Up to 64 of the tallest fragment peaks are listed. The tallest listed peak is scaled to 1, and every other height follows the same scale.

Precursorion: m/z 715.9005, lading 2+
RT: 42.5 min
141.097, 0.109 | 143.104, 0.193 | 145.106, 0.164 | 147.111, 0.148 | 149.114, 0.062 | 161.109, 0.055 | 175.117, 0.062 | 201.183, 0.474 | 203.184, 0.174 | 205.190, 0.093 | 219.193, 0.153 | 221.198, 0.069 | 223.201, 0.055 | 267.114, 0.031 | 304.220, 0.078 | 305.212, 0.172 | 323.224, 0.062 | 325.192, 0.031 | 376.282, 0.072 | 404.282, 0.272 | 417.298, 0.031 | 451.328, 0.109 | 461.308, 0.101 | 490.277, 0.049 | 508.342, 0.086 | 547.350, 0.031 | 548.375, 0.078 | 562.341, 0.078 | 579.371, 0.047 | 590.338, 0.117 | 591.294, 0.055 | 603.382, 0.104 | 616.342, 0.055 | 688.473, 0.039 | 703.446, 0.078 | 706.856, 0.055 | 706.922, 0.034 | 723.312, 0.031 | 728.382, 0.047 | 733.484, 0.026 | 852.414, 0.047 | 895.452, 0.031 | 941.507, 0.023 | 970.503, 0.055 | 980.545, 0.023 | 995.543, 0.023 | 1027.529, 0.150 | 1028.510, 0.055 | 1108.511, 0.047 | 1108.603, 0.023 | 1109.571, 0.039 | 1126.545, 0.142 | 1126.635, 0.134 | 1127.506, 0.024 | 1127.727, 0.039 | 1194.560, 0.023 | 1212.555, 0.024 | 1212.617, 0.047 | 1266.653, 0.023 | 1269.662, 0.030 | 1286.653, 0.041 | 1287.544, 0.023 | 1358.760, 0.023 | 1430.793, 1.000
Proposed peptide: (itraq8)-VGELC(mmts)AGK(itraq8)
Confidence: firm
Competing matches: none
Modified residues: an iTRAQ 8-plex tag on the N-terminus, methylthio (MMTS) blocking on C5 and an iTRAQ 8-plex tag on K8
Molecular formula: C47[13C]14H107N15[15N]2O17S2
Precursor error: -1.3 ppm
Share of listed intensity explained: 38%
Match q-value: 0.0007
From protein: Vinculin (VCL, P18206)
Taxon: Homo sapiens
Fragment ions: y2 (508.342), y3 (579.371), y4 (728.382), y6 (970.503), y7 (1027.529), b1 (404.282), b2 (461.308), b3 (590.338), b5 (852.414), a1 (376.282), a3 (562.341), prec (1430.793), tag ion (305.212)

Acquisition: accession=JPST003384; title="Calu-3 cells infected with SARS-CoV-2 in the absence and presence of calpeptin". Sampled organism(s): Homo sapiens. Experimental condition: strain: Calu-3; material: cells. Digestion protease: trypsin. Spectra from TripleTOF 5600.